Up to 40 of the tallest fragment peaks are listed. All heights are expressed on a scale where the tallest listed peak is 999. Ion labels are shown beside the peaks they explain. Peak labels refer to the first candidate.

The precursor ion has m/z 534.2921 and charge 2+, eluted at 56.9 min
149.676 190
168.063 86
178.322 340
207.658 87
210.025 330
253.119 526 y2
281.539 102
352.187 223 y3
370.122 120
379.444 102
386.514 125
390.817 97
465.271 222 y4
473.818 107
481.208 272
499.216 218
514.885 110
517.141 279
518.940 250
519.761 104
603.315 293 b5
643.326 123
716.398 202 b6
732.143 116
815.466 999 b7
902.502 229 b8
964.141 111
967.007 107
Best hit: LFVDQIVSF (confidence 98%)
Mods: none
Mass error: -0.2 ppm
Bond coverage: 4 of 8
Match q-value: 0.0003
Order not fixed by the main ion series: L1-Q5

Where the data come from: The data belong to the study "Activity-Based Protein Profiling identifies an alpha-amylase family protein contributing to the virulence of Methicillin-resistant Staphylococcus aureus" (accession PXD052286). Derived from Staphylococcus aureus. The protease here was trypsin. Precursors were fragmented using CID; instrument: LTQ Orbitrap.